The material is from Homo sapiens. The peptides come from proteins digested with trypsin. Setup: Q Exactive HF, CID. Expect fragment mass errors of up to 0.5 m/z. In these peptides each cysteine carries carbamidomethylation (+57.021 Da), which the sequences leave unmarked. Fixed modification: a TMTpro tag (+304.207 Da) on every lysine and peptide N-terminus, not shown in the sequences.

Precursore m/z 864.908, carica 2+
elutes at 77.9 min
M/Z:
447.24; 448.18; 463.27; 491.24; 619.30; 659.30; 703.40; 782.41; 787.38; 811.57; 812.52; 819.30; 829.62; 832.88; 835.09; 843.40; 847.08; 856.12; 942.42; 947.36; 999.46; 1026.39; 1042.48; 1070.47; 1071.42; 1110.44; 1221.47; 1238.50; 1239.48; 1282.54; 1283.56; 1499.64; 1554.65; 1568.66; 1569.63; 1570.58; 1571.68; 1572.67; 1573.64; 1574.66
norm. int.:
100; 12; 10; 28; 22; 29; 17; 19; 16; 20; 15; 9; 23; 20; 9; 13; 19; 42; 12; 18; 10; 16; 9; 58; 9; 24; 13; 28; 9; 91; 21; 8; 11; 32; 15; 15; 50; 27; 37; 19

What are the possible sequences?
* WQYCGAPDGSQR: almost certain

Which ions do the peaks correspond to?
447.24 y4; 448.18 y4 M+1; 463.27 a1; 491.24 b1; 619.30 b2; 659.30 y6; 782.41 b3; 787.38 y8; 856.12 precursor-18^2+; 942.42 b4; 947.36 y9; 999.46 b5; 1042.48 a6; 1070.47 b6; 1071.42 b6 M+1; 1110.44 y10; 1221.47 y11-17; 1238.50 y11; 1239.48 y11 M+1; 1282.54 b8; 1283.56 b8 M+1; 1554.65 b11

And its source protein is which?
DNA-directed RNA polymerase I subunit RPA49 (POLR1E, Q9GZS1), residues 11 to 22.